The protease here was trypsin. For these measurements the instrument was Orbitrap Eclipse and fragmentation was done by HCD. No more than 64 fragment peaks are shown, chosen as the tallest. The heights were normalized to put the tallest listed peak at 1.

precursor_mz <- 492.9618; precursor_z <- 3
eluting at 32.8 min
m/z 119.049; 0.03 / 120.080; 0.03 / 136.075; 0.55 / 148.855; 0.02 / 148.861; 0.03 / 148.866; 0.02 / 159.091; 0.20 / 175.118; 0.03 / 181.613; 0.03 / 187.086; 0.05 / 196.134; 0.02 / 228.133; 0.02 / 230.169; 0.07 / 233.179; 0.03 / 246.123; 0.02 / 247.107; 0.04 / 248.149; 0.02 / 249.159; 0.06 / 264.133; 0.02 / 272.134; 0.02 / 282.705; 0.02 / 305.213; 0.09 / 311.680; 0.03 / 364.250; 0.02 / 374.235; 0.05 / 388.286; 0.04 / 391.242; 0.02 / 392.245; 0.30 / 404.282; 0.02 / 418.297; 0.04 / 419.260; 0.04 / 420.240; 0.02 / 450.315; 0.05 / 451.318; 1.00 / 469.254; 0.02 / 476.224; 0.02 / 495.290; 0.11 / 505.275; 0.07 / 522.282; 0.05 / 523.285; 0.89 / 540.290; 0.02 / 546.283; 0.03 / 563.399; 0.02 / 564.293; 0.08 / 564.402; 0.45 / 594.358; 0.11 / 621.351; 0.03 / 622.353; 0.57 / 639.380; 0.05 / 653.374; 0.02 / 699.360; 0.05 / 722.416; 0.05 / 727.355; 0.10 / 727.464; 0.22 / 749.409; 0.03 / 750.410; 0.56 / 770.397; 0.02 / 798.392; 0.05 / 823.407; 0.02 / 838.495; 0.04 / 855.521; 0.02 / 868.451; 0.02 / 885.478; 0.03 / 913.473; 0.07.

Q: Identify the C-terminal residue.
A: Lysine (K).

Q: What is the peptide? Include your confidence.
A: (+304.21)-SMVQYLK(+304.21)
Reliability: very strong, 99%

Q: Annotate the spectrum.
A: 136.075 (imm Y); 228.133 (internal-VQ); 282.705 (y2 2+); 305.213 (cleaved tag); 364.250 (a1); 392.245 (b1); 451.318 (y1); 495.290 (a2); 505.275 (b2-H2O); 523.285 (b2); 564.402 (y2); 594.358 (a3); 622.353 (b3); 722.416 (a4); 727.464 (y3); 750.410 (b4); 838.495 (y4-NH3); 855.521 (y4); 885.478 (a5); 913.473 (b5)